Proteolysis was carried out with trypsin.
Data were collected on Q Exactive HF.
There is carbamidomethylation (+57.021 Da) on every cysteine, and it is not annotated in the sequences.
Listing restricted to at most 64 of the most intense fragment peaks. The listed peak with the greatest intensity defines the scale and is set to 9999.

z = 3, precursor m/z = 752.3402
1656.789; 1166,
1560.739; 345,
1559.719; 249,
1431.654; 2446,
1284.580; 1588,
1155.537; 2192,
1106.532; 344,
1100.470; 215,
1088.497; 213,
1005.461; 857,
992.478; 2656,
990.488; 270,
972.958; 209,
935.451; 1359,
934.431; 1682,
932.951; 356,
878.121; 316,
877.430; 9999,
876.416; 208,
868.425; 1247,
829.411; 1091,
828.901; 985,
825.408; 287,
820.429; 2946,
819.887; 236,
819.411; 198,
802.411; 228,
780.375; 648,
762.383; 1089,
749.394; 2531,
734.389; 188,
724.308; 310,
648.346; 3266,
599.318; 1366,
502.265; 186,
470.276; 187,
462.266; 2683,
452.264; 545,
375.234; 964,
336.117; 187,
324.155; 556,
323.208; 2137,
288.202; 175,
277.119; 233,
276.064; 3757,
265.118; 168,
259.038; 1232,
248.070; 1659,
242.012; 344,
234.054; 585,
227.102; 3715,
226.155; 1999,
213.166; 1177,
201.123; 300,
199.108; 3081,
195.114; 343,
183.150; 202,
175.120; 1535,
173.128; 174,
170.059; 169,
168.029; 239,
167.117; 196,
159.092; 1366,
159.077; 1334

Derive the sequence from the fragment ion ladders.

Precursor m/z 752.3402, charge 3+, neutral mass 2253.999 Da.

From the C-terminus, the y series, with water plus one proton (19.018) as its origin:
y1 175.120: +156.102 = R
y2 288.202: +113.082 = L/I
y3 375.234: +87.032 = S
y4 462.266: +87.032 = S
y5 648.346: +186.080 = W
y6 749.394: +101.048 = T
y7 820.429: +71.035 = A
y8 935.451: +115.022 = D
y9 992.478: +57.027 = G
y10 1155.537: +163.059 = Y
y11 1284.580: +129.043 = E
y12 1431.654: +147.074 = F
y14 1656.789: +225.135 = a mass that would fit K + P
Going from the last y ion to the whole peptide (MH+): 598.22 = unidentified residues

Series: b; read from: N-terminus; start: a proton (1.007):
b2 276.064: +275.057 = a mass that would fit C(+57.02) + D
b ion 1100.470: +824.406 = unidentified residues

Across the two ladders, b 276.064 to the complement of y 1656.789: 323.16 = unidentified residues

From these steps alone: <gap 275.057><gap 323.16><gap 225.135>FEYGDATWSSLR. I and L are not distinguished.

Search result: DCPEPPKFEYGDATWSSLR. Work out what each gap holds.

DC[+57.0215] weighs 275.058, for the gap of 275.057.
PEP weighs 323.148, for the gap of 323.16.
PK weighs 225.148, for the gap of 225.135.
Calculated mass 2254.000 Da; observed 2253.999 Da.

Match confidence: confident, 99%
Fragment annotation: [(175.12, "y1"), (288.20, "y2"), (375.23, "y3"), (462.27, "y4"), (648.35, "y5"), (749.39, "y6"), (820.43, "y7"), (935.45, "y8"), (992.48, "y9"), (1155.54, "y10"), (1284.58, "y11"), (1431.65, "y12"), (780.38, "y13^2+"), (1656.79, "y14"), (828.90, "y14^2+"), (877.43, "y15^2+"), (990.49, "y17^2+"), (276.06, "b2"), (1100.47, "b9"), (802.41, "y7-H2O"), (868.43, "y15-H2O^2+"), (932.95, "y16-H2O^2+"), (248.07, "a2"), (167.12, "internal-PP-CO"), (173.13, "internal-SL-CO"), (195.11, "internal-PP"), (199.11, "internal-PE-CO"), (201.12, "internal-SL"), (226.16, "internal-PK"), (227.10, "internal-PE"), (277.12, "internal-FE"), (323.21, "internal-PPK"), (324.16, "internal-PEP"), (336.12, "internal-YGD"), (470.28, "internal-PPKF"), (502.27, "internal-PKFE"), (599.32, "internal-PPKFE"), (762.38, "internal-PPKFEY"), (159.09, "immonium W")]